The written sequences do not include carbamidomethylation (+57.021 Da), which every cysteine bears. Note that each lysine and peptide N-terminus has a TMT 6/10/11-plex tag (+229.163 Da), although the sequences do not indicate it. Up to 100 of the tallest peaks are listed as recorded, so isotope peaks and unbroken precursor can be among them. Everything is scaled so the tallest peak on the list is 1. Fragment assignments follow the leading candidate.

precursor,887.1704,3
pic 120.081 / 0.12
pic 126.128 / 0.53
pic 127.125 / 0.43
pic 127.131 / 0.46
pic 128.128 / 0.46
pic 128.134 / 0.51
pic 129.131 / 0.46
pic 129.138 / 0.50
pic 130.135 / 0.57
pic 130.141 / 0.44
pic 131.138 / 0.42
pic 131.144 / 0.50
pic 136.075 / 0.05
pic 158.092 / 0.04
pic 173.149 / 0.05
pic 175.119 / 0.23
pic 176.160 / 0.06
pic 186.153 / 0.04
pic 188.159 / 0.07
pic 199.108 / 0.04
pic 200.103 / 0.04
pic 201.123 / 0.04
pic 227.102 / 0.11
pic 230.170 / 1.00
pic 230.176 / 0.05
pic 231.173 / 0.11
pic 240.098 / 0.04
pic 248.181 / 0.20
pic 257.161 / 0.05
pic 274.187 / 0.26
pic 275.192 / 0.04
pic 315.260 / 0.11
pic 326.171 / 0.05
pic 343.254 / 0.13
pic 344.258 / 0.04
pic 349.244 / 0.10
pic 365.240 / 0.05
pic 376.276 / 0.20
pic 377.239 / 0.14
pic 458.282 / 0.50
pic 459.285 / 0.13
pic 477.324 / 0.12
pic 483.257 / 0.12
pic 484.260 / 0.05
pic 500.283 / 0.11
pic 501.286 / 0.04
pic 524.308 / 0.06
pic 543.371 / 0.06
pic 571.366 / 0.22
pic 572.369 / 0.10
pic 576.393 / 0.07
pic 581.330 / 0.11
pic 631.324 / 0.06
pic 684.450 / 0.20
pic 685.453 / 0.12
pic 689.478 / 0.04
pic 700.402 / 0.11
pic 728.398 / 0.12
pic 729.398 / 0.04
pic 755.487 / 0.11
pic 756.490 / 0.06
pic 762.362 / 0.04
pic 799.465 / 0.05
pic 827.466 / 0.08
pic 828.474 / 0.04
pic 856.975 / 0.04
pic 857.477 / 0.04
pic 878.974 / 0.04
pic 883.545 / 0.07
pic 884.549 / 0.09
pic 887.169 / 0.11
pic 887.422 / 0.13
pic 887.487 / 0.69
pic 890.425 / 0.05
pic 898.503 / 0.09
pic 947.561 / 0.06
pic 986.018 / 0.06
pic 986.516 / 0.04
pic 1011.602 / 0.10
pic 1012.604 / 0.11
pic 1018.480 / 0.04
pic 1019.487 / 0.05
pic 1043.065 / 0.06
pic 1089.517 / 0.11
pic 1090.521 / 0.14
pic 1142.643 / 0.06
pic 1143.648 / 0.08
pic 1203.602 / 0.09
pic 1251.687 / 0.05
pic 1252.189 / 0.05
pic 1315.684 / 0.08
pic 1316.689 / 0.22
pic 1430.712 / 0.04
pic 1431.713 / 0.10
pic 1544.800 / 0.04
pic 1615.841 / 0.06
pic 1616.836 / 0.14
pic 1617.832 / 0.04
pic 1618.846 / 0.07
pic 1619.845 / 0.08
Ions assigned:
y1 376.276
y2 477.324
y3 576.393
y4 689.478
y6 947.561
b1 377.239
b2 524.308
b3 581.330
b4 728.398
b5 827.466
b6 898.503
b10++ 799.465
b11++ 856.975
b13++ 986.018
a1 349.244
a4 700.402
p+++ 887.169
imm. F 120.081
whole tag 230.170
reporter ion 126.128
reporter ion 127.125
reporter ion 127.131
reporter ion 128.128
reporter ion 128.134
reporter ion 129.131
reporter ion 129.138
reporter ion 130.135
reporter ion 130.141
reporter ion 131.138
reporter ion 131.144
whole tag M+1 231.173
b4 M+1 729.398
b5 M+1 828.474
b11++ M+1 857.477
b13++ M+1 986.516
Best hit: FFGFVALNKDDEELVTK
How sure: 99%
PTMs: only the fixed ones | Error: +0.6 ppm | Bond coverage: 12 of 16 | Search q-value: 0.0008 | Source protein: Calcium homeostasis modulator protein 2 (Calhm2, Q5RJQ8) | Protein positions: 250-266 | Protein's organism: Rattus norvegicus | Order not fixed by the main ion series: L7-D10
Likely interfering peptide: LDLIAQQMMPEVR/2 at m/z 886.98, with y1 175.119, y2 274.187, b2 458.282, y4 500.283, b3 571.366, y5 631.324, b4 684.450, b5 755.487, y6 762.362, b6 883.545, y7 890.425, b7 1011.602, y8 1018.480, y9 1089.517, b8 1142.643, y11 1315.684, y12 1430.712

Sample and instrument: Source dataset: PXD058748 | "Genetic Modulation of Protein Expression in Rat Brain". Origin (species): Rattus norvegicus. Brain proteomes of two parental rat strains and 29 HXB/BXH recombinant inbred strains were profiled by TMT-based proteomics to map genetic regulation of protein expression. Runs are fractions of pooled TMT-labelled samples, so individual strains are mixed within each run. Conditions of this sample: material: whole brain. Digestion: trypsin. Tandem mass spectra were obtained on Orbitrap Fusion by means of HCD fragmentation.